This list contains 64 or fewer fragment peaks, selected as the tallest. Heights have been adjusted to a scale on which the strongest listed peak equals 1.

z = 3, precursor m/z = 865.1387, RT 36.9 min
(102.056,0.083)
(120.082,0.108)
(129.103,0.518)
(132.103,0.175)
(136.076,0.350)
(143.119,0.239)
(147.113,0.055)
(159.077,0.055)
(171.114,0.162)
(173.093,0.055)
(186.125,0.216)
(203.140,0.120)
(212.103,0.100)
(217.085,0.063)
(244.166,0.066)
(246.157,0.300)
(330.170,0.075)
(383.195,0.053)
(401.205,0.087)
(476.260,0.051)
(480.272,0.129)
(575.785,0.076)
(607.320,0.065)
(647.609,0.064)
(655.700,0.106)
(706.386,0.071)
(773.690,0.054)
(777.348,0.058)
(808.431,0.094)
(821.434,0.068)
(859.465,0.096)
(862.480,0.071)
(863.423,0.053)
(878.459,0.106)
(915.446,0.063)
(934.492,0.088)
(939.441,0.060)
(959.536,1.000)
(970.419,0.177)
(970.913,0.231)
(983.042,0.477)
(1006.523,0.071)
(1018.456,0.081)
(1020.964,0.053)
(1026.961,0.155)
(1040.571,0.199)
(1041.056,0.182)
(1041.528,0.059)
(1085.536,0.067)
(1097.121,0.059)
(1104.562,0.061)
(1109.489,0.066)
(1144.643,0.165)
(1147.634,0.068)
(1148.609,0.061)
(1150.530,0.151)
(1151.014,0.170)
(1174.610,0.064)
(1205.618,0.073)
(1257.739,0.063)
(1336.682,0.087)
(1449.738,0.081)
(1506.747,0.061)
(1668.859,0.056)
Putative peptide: GLETIDPHAAVTMLGKPGVVFVDAR - 0.99
Mods: none
Formula: C116H189N31O34S
Calculated mass: 2592.3734 Da
Matched intensity: 53%
Bonds covered: 16 of 24
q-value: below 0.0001
From protein: Rhodanese-like domain-containing protein (C3Y92_12185, A0A4P6HL80)
Identified fragments: 102.056 = Imm-E, 120.082 = Imm-F, 143.119 = a2, 171.114 = b2, 186.125 = internal GK, 246.157 = y2, 330.170 = internal TID, 383.195 = b4-H2O, 401.205 = b4, 476.260 = internal PHAAV, 480.272 = y9^2, 607.320 = y5, 706.386 = y6, 808.431 = y23^3, 859.465 = p-NH3^3, 862.480 = y8, 863.423 = b8, 959.536 = y9, 983.042 = y19^2, 1040.571 = y20^2, 1104.562 = b11, 1144.643 = y11, 1147.634 = y22^2, 1174.610 = b23^2, 1205.618 = b12, 1257.739 = y12, 1336.682 = b13, 1449.738 = b14, 1506.747 = b15

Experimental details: Recorded for this sample: material: cells; genotype: wild type; treatment: electron donor: methanol; dose: 20 mM; medium: sulfate basal medium with cobalt and vitamin B12; time: mid-exponential phase. The digestion used trypsin. Fragment spectra were generated by HCD and measured on Orbitrap Exploris 480.